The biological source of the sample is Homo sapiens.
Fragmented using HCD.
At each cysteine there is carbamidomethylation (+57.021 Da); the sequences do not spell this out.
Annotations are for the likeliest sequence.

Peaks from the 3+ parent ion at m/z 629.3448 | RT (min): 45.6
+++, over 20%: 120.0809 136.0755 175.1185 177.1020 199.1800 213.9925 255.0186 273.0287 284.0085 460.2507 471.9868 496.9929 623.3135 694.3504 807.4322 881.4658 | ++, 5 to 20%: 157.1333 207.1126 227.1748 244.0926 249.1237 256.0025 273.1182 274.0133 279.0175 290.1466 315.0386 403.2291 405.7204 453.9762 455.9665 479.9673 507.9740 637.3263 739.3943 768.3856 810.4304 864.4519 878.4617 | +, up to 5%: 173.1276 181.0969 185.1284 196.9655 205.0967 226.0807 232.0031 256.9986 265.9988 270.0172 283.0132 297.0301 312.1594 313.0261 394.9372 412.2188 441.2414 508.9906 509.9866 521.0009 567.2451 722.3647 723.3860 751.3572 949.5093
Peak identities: 623.3135 = y5+, 460.2507 = y4+, 694.3504 = y6+, 136.0755 = Y immonium, 175.1185 = y1+, 807.4322 = y7+, 403.2291 = y3+, 290.1466 = y2+, 273.1182 = y2-NH3+, 949.5093 = y9+, 722.3647 = y14-H2O++, 312.1594 = y5++, 412.2188 = internal PTAAA
Best candidate: (ac)-RIINEPTAAAIAYGLDR - highly likely
PTMs: acetylation on the N-terminus
Formula: C83H136N24O26
Calculated monoisotopic mass: 1885.0058 Da
Explained intensity: 39%
Bonds covered: 8 of 16
Precursor neutral mass: 1885.013 Da
Stretches of unproven order: R1-A8